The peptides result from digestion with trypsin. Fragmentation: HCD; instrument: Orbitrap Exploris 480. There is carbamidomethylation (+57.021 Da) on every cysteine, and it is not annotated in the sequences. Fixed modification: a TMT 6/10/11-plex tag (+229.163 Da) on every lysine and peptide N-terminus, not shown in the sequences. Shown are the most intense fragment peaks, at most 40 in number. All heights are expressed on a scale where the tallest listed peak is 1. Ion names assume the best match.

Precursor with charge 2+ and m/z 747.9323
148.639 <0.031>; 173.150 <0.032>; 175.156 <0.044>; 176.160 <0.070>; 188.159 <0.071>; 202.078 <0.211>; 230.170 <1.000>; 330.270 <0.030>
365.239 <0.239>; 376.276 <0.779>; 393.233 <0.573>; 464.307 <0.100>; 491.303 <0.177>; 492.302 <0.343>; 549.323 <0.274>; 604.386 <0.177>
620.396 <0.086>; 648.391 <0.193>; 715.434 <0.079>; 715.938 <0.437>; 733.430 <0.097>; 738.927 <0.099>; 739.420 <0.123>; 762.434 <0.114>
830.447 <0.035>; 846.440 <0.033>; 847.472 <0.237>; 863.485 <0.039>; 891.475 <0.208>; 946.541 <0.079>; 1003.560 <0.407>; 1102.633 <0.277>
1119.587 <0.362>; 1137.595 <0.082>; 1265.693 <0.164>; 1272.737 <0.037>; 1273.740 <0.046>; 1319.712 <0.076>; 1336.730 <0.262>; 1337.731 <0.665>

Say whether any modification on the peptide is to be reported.
Nope.

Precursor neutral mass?
Applying (m/z − 1.00728) × 2 yields 1493.850 Da.

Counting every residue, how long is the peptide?
Length: 9 residues.

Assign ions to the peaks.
{"y1": 376.276, "y2": 491.303, "y3": 604.386, "y4": 733.430, "y5": 847.472, "y6": 946.541, "y7": 1003.560, "y8": 1102.633, "b1": 393.233, "b2": 492.302, "b3": 549.323, "b4": 648.391, "b5": 762.434, "b6": 891.475, "b8": 1119.587, "y5-NH3": 830.447, "a1": 365.239, "a2": 464.307, "a4": 620.396, "a6": 863.485, "precursor-H2O^2": 738.927, "precursor-NH3^2": 739.420, "tag ion": 230.170}

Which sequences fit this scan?
YVGVNELDK - 99%

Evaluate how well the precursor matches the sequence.
Computed m/z 747.9320, giving +0.3 ppm error.

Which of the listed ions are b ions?
b1, b2, b3, b4, b5, b6 and b8.

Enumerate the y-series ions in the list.
y1, y2, y3, y4, y5, y6, y7 and y8.